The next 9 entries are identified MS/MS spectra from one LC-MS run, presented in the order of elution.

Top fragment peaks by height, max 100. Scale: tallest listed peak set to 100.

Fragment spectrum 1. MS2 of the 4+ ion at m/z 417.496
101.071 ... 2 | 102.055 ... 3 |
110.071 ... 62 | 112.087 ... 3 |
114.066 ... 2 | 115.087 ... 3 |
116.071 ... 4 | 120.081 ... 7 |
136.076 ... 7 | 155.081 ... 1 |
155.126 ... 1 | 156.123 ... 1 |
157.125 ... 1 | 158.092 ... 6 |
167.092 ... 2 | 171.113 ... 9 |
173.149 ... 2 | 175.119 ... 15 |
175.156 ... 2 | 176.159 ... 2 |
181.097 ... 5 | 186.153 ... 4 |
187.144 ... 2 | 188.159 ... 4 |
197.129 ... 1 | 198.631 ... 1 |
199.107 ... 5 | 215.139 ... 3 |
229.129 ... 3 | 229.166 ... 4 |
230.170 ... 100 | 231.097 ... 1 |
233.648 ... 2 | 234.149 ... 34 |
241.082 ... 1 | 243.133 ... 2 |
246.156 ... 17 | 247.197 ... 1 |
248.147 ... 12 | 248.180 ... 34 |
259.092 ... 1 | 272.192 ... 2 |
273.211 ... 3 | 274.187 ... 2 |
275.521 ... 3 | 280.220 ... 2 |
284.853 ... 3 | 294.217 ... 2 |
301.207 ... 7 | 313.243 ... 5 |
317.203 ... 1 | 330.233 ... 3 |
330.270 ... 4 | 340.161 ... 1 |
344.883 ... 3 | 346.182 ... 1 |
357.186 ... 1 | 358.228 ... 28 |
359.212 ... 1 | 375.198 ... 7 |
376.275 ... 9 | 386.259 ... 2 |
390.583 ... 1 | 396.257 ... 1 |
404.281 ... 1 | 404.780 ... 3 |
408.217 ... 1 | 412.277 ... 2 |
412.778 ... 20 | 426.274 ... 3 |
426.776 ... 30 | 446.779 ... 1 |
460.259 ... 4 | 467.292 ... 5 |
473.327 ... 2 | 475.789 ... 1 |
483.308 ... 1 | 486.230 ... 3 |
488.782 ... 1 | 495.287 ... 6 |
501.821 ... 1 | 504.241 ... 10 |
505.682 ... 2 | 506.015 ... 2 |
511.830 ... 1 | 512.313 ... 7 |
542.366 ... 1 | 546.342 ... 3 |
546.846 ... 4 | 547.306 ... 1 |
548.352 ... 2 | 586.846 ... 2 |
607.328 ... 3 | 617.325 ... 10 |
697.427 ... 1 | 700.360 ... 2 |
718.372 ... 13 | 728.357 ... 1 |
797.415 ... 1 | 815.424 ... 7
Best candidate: (tmt)-AGHK(tmt)PTLEEAR, almost certain
Interpreted peaks: 230.170 [whole tag], 110.071 [imm H], 426.776 [b4++], 358.228 [b2+], 246.156 [y2+], 175.119 [y1+], 718.372 [y6+], 248.147 [b3++], 504.241 [y4+], 617.325 [y5+], 171.113 [internal PT-CO], 301.207 [b1+], 375.198 [y3+], 815.424 [y7+], 158.092 [y1-NH3+], 495.287 [b3+], 181.097 [internal PT-H2O], 467.292 [a3+], 199.107 [internal PT], 284.853 [b4+++], 330.233 [a2+], 273.211 [a1+], 102.055 [imm E], 229.129 [y2-NH3+], 215.139 [internal TL], 112.087 [imm R-NH3], 486.230 [y4-H2O+], 187.144 [internal TL-CO], 586.846 [y8++], 243.133 [internal LE], 700.360 [y6-H2O+], 797.415 [y7-H2O+], 259.092 [internal EE], 197.129 [internal TL-H2O], 408.217 [y7++], 357.186 [y3-H2O+], 241.082 [internal EE-H2O], 317.203 [b5+++], 231.097 [internal EE-CO]

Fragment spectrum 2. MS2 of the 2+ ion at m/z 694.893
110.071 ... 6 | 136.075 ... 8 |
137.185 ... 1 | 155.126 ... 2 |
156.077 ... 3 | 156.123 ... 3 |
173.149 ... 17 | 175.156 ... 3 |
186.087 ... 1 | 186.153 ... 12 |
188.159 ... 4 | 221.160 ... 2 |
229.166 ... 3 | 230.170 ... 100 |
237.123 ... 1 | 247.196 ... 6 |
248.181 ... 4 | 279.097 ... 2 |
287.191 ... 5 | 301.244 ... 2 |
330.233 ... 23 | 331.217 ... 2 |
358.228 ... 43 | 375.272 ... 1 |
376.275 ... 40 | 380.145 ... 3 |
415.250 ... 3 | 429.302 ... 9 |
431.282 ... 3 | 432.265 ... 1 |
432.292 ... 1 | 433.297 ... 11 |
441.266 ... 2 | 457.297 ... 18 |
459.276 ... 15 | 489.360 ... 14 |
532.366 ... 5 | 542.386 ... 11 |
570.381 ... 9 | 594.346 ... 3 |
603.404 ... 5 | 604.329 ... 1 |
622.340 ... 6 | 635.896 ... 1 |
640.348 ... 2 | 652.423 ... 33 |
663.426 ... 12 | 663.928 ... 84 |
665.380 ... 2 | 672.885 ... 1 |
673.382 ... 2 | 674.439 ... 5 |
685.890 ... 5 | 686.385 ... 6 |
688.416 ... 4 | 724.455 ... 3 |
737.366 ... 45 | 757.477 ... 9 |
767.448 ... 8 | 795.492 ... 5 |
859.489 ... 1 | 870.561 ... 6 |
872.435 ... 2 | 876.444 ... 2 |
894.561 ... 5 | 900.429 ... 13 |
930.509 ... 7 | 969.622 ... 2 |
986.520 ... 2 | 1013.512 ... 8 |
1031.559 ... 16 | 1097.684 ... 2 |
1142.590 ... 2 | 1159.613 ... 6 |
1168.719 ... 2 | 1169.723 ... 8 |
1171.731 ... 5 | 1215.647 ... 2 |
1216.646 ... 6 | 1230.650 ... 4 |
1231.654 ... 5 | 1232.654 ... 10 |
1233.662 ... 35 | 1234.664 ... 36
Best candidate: (tmt)-QTYDYLK(tmt), almost certain
Interpreted peaks: 230.170 [whole tag], 737.366 [b4+], 358.228 [b1+], 376.275 [y1+], 652.423 [y3+], 330.233 [a1+], 1031.559 [y6+], 459.276 [b2+], 489.360 [y2+], 900.429 [b5+], 767.448 [y4+], 1013.512 [b6+], 136.075 [imm Y], 930.509 [y5+], 686.385 [p-NH3++], 622.340 [b3+], 685.890 [p-H2O++], 431.282 [a2+], 594.346 [a3+], 380.145 [internal TYD], 872.435 [a5+], 441.266 [b2-H2O+], 604.329 [b3-H2O+]

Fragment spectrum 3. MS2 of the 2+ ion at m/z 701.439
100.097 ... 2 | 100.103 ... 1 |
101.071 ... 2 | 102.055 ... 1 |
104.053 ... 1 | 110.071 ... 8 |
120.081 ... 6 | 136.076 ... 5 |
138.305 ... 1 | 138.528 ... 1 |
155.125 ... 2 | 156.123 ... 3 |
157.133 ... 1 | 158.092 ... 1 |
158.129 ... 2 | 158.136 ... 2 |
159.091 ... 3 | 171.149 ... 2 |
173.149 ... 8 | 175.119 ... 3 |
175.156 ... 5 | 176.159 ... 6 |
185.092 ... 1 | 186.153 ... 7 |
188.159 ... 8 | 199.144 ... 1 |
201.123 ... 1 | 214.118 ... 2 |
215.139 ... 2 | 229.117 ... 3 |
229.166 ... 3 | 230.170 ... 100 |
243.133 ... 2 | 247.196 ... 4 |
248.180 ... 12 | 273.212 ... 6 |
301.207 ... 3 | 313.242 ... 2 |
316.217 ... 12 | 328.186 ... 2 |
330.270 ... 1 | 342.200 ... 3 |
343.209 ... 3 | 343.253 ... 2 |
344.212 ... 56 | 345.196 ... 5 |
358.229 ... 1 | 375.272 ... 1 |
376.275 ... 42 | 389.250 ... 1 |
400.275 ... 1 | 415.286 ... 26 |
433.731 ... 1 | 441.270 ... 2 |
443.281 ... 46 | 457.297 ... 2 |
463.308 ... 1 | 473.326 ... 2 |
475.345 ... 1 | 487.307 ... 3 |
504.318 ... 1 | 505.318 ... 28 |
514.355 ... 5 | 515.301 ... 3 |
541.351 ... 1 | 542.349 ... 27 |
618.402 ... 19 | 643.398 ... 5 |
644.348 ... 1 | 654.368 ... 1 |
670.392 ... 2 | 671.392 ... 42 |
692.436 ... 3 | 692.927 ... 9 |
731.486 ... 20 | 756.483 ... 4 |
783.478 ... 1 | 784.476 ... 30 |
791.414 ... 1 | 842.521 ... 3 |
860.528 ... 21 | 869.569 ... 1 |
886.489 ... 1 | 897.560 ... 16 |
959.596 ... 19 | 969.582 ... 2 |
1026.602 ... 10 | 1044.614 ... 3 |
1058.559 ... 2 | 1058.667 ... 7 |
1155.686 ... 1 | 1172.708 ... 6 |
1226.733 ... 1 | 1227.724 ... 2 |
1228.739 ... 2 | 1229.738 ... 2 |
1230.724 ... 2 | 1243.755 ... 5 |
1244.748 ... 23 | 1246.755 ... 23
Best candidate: (tmt)-NVVELIEK(tmt), almost certain
Interpreted peaks: 230.170 [whole tag], 344.212 [b1+], 443.281 [b2+], 376.275 [y1+], 671.392 [b4+], 784.476 [b5+], 505.318 [y2+], 542.349 [b3+], 415.286 [a2+], 860.528 [y5+], 731.486 [y4+], 618.402 [y3+], 959.596 [y6+], 897.560 [b6+], 316.217 [a1+], 1026.602 [b7+], 692.927 [p-NH3++], 1058.667 [y7+], 514.355 [a3+], 643.398 [a4+], 756.483 [a5+], 842.521 [y5-H2O+], 692.436 [p-H2O++], 229.117 [internal VE], 342.200 [internal VEL], 487.307 [y2-H2O+], 328.186 [internal VVE], 215.139 [internal EL-CO], 243.133 [internal EL], 441.270 [internal VVEL], 171.149 [internal VV-CO], 199.144 [internal VV], 869.569 [a6+], 102.055 [imm E], 654.368 [b4-NH3+], 201.123 [internal VE-CO]

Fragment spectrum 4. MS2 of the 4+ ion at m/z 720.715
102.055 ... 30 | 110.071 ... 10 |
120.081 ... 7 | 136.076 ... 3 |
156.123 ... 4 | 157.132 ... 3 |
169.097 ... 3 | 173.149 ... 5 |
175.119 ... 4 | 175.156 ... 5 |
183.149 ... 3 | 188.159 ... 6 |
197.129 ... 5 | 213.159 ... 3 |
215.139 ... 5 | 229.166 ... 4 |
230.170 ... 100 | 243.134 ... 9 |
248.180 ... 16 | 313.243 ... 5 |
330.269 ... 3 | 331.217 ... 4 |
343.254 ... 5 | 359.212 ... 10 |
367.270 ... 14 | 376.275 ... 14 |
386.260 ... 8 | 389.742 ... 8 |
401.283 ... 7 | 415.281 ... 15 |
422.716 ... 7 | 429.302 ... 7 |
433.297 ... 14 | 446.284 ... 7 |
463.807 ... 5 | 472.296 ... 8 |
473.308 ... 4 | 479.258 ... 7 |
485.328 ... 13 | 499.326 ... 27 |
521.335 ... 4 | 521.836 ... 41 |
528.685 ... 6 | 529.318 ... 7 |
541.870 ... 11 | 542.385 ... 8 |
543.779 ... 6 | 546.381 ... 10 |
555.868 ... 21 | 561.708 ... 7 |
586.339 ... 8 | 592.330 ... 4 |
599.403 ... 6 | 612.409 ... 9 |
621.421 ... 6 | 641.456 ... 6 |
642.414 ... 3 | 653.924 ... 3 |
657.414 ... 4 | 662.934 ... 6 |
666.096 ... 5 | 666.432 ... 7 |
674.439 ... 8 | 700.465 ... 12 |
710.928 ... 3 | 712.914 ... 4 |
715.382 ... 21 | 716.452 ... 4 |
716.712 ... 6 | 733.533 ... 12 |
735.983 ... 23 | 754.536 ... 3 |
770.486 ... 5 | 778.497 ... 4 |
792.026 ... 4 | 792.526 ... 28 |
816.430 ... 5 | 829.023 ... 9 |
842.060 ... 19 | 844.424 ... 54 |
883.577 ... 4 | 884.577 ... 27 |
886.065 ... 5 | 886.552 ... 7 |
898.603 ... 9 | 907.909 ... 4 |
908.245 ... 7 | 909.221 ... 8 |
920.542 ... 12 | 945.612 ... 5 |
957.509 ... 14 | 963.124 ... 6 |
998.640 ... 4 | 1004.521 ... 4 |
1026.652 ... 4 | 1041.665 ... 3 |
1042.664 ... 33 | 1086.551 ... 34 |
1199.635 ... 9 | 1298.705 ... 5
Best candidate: (tmt)-LK(tmt)EPAILTNTVK(tmt)PLQLGK(tmt), almost certain
Interpreted peaks: 230.170 [whole tag], 102.055 [imm E], 884.577 [y6+], 499.326 [b5++], 555.868 [b6++], 415.281 [b3++], 433.297 [y2+], 376.275 [y1+], 546.381 [y3+], 612.409 [b7++], 829.023 [y11++], 674.439 [y4+], 666.432 [b12+++ 13C], 621.421 [y7++], 662.934 [b8++], 666.096 [b12+++], 343.254 [b1+], 770.486 [b10++], 463.807 [b4++], 998.640 [b12++], 657.414 [y4-NH3+], 778.497 [y10++], 653.924 [b8-H2O++]

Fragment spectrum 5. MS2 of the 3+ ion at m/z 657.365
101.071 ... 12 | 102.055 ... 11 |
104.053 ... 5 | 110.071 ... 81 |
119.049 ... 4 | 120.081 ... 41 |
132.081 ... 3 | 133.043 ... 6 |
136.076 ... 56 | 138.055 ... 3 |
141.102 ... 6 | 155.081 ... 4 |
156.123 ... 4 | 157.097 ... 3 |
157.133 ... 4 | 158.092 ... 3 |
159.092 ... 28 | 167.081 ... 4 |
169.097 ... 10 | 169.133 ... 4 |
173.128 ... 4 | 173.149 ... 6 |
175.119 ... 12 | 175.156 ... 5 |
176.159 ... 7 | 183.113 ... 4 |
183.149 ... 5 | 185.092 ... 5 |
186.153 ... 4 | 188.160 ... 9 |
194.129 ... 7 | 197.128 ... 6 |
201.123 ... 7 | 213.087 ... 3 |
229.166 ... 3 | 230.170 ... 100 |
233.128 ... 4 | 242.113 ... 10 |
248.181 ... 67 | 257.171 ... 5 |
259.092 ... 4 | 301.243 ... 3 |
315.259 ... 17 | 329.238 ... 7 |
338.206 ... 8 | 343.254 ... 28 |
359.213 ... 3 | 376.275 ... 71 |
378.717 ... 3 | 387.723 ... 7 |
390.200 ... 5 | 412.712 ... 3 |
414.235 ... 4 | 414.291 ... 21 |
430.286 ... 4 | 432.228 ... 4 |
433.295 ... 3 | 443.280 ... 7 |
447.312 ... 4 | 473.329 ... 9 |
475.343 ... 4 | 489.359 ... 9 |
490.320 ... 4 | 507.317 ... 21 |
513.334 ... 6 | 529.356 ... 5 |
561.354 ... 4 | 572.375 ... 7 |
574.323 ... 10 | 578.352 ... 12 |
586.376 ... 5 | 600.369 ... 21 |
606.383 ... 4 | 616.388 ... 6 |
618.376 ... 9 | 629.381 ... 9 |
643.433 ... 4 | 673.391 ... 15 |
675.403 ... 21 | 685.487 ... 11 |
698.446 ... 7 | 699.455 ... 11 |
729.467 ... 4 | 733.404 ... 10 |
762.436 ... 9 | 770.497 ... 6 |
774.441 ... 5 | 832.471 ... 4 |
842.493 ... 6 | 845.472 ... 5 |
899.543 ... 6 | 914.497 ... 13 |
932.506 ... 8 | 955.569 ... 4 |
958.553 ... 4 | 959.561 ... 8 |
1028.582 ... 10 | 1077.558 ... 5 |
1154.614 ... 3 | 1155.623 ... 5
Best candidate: (tmt)-VNMVTASYLSPAMK(tmt), almost certain
Interpreted peaks: 230.170 [whole tag], 376.275 [y1+], 136.076 [imm Y], 507.317 [y2+], 675.403 [y4+], 673.391 [b4+], 914.497 [b7-H2O+], 578.352 [y3+], 574.323 [b3+], 762.436 [y5+], 932.506 [b7+], 338.206 [y4++], 443.280 [b2+], 329.238 [b1+], 845.472 [b6+], 1077.558 [b8-H2O+], 774.441 [b5+], 104.053 [imm M], 301.243 [a1+]

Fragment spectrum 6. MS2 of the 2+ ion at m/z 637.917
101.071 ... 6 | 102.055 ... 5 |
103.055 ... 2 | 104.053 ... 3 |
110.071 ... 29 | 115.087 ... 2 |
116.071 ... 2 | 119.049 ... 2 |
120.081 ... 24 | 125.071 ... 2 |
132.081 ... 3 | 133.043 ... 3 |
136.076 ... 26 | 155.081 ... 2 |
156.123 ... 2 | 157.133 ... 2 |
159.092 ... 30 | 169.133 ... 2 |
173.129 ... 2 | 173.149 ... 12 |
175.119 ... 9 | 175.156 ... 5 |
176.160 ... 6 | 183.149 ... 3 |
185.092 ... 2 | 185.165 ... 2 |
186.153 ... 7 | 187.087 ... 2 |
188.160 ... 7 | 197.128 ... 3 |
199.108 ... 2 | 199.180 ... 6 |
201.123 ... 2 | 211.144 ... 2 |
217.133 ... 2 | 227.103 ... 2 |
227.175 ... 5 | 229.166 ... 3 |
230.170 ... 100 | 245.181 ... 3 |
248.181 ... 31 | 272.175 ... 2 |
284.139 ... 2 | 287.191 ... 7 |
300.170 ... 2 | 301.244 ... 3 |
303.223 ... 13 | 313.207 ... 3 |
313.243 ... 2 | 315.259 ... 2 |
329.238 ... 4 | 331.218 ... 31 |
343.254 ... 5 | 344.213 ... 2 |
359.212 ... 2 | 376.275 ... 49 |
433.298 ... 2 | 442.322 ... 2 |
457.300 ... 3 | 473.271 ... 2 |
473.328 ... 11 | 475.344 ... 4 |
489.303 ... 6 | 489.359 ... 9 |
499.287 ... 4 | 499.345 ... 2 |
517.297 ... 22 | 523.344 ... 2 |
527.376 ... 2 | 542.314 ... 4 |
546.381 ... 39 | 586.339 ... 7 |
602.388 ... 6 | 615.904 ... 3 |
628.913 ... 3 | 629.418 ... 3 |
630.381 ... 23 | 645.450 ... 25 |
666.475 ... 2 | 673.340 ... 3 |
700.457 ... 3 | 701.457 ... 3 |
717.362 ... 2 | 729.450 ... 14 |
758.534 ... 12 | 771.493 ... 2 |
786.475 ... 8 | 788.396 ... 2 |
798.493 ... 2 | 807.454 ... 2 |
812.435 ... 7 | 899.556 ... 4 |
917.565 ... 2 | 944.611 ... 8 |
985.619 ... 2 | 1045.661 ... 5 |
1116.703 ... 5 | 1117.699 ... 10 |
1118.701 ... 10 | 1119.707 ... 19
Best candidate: (tmt)-TWLVGLK(tmt), almost certain
Interpreted peaks: 230.170 [whole tag], 376.275 [y1+], 546.381 [y3+], 331.218 [b1+], 159.092 [imm W], 645.450 [y4+], 630.381 [b3+], 517.297 [b2+], 729.450 [b4+], 303.223 [a1+], 758.534 [y5+], 489.359 [y2+], 944.611 [y6+], 786.475 [b5+], 489.303 [a2+], 602.388 [a3+], 499.287 [b2-H2O+], 899.556 [b6+], 701.457 [a4+], 629.418 [p-H2O++ 13C], 628.913 [p-H2O++]

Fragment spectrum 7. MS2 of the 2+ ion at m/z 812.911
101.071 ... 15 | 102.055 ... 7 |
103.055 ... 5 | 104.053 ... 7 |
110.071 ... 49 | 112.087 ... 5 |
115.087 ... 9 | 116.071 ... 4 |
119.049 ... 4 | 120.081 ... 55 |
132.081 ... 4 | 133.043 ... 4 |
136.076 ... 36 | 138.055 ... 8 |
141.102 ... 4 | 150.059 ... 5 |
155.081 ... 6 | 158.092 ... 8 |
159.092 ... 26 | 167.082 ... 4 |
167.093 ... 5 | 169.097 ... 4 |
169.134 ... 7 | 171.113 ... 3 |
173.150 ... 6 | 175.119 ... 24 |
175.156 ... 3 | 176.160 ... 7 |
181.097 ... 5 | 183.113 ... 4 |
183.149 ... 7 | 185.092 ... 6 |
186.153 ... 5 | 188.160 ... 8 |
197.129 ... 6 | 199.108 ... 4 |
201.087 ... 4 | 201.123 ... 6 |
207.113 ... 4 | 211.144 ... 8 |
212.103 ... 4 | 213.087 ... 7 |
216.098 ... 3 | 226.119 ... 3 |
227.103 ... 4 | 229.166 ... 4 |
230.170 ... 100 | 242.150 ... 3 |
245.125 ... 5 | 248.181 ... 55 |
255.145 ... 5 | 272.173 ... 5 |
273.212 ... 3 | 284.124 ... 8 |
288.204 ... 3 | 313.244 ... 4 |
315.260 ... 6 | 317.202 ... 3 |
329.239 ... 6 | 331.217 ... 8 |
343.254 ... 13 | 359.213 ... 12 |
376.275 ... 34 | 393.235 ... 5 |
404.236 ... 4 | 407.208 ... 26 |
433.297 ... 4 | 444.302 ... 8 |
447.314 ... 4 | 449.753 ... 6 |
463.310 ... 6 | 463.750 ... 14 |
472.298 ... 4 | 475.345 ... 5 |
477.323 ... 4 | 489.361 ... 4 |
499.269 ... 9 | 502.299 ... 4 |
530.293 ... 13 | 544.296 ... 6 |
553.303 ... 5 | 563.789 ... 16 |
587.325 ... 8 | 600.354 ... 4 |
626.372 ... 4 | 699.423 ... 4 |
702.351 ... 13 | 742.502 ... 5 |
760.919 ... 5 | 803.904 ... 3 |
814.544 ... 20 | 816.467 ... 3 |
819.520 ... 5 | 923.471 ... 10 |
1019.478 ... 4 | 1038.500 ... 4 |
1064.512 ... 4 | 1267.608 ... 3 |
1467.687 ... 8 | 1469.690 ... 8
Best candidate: (tmt)-ELDDFQSWLSR, almost certain
Interpreted peaks: 230.170 [whole tag], 120.081 [imm F], 159.092 [imm W], 175.119 [y1+], 101.071 [imm Q], 702.351 [b4+], 359.213 [b1+], 923.471 [y7+], 444.302 [a2+], 587.325 [b3+], 331.217 [a1+], 158.092 [y1-NH3+], 102.055 [imm E], 245.125 [y2-NH3+], 112.087 [imm R-NH3], 1038.500 [y8+], 472.298 [b2+], 1064.512 [b7+], 803.904 [p-H2O++]

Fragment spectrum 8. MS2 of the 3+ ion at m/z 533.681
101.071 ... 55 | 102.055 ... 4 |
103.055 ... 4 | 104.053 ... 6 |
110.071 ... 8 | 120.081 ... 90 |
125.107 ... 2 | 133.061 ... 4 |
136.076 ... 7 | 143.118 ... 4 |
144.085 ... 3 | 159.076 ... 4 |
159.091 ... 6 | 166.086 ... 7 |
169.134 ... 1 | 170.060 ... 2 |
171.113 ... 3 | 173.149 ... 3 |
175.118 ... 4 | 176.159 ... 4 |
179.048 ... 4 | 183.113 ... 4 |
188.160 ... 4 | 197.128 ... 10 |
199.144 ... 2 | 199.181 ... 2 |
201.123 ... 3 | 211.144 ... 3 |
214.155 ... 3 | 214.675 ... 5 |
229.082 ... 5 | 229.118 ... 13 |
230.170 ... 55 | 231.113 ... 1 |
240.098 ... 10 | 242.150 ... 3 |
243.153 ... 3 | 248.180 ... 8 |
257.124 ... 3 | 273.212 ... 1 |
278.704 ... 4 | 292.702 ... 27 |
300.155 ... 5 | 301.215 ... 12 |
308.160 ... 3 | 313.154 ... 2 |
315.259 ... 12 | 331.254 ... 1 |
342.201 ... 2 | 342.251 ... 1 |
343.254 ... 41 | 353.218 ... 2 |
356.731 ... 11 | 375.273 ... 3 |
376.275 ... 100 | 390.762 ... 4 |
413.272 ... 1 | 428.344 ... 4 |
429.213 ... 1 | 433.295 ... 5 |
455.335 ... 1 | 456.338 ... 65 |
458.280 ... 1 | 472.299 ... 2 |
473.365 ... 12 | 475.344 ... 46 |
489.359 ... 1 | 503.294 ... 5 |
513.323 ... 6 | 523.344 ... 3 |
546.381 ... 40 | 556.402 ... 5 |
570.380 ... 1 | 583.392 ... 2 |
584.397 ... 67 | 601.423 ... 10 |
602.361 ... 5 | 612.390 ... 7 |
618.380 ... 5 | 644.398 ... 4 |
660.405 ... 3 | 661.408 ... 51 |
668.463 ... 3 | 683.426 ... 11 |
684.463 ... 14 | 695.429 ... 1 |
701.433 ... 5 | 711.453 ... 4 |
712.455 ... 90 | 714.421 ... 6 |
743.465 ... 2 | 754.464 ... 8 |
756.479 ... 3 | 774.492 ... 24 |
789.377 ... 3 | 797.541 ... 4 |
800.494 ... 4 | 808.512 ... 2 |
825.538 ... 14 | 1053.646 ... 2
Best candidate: (tmt)-LIQQILDAVK(tmt), almost certain
Interpreted peaks: 376.275 [y1+], 712.455 [b4+], 584.397 [b3+], 456.338 [b2+], 230.170 [whole tag], 101.071 [imm Q], 661.408 [y4+], 475.344 [y2+], 343.254 [b1+], 546.381 [y3+], 774.492 [y5+], 825.538 [b5+], 684.463 [a4+], 229.118 [internal LD], 315.259 [a1+], 556.402 [a3+], 300.155 [internal LDA], 428.344 [a2+], 797.541 [a5+], 143.118 [internal AV-CO], 257.124 [internal QQ], 214.155 [internal IQ-CO], 201.123 [internal LD-CO], 756.479 [y5-H2O+], 171.113 [internal AV], 242.150 [internal IQ], 342.201 [internal ILD], 1053.646 [b7+], 808.512 [b5-NH3+], 695.429 [b4-NH3+]

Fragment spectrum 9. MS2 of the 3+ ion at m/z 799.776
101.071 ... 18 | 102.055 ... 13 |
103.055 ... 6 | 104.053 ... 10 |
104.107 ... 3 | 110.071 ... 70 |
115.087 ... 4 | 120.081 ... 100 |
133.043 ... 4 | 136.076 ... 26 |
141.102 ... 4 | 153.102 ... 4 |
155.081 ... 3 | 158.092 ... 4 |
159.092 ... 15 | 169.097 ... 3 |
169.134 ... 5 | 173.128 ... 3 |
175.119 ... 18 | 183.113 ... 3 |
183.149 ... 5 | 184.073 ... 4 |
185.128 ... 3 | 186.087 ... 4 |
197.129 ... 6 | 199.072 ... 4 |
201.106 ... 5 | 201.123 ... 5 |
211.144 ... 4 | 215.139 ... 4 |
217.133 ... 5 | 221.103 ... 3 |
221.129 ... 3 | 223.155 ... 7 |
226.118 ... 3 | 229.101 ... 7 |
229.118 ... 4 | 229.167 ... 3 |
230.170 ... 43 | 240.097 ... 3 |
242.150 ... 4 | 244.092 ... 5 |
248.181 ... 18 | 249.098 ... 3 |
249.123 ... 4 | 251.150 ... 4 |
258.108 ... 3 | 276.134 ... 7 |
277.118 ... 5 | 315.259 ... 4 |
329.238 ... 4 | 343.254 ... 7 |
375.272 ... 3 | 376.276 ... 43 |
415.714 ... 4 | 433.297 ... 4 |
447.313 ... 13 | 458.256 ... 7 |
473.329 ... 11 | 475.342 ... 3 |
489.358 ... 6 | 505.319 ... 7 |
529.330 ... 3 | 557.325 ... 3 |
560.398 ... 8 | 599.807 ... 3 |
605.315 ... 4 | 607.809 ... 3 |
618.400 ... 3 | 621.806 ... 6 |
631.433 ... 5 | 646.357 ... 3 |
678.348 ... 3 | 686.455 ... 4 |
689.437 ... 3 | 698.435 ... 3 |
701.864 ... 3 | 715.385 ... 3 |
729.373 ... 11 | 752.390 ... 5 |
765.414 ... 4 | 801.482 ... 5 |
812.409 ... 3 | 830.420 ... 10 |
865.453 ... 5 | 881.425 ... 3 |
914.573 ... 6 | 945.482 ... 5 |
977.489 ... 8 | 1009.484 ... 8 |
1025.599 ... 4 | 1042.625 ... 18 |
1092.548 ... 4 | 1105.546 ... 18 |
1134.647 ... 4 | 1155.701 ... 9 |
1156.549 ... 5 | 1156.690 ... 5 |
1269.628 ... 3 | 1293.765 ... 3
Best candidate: (tmt)-NNVGDTFQHIQDIVVSLLR, almost certain
Interpreted peaks: 120.081 [imm F], 110.071 [imm H], 230.170 [whole tag], 101.071 [imm Q], 1105.546 [b8+], 175.119 [y1+], 1042.625 [y9+], 729.373 [b5+], 830.420 [b6+], 1155.701 [y10+], 977.489 [b7+], 458.256 [b2+], 914.573 [y8+], 621.806 [b9++], 1025.599 [y9-NH3+], 158.092 [y1-NH3+], 686.455 [y6+], 812.409 [b6-H2O+], 557.325 [b3+], 529.330 [a3+], 678.348 [b10++]

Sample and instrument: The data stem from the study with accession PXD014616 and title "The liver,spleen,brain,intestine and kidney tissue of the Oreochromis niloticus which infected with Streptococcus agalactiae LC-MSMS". Organism(s): Oreochromis niloticus niloticus. The sample: fraction: 10. The proteins were cleaved with trypsin. Instrument: Q Exactive, HCD.